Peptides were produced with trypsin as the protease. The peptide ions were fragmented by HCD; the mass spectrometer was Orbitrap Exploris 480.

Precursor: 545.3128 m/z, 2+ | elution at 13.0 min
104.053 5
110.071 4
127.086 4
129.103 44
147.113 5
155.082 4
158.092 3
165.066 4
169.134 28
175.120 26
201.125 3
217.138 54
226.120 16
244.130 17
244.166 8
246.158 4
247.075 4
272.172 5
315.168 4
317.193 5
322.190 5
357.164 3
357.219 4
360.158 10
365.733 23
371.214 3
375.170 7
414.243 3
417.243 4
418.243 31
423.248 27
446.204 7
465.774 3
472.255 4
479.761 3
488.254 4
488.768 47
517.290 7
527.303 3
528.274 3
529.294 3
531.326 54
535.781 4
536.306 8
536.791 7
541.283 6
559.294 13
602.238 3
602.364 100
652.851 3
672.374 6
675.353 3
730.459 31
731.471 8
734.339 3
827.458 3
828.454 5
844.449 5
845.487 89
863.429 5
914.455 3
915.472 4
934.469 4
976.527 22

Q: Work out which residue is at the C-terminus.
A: R, arginine.

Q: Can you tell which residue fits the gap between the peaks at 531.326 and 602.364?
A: The peaks are 71.038 apart, matching alanine (A) with residue mass 71.037.

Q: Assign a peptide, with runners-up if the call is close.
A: IMDKAITAAR
P(correct): 0.99

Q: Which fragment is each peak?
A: 175.120 y1; 246.158 y2; 317.193 y3; 418.243 y4; 531.326 y5; 602.364 y6; 730.459 y7; 365.733 y7^2; 845.487 y8; 423.248 y8^2; 976.527 y9; 488.768 y9^2; 360.158 b3; 488.254 b4; 559.294 b5; 672.374 b6; 158.092 y1-17; 357.219 y7-17^2; 828.454 y8-17; 414.243 y8-18^2; 479.761 y9-18^2; 541.283 b5-18; 217.138 a2; 536.306 parent-18^2; 536.791 parent-17^2; 244.130 internal DK; 247.075 internal MD; 315.168 internal DKA; 375.170 internal MDK; 104.053 imm(M)

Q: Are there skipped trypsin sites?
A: Missed sites: 1, after K4.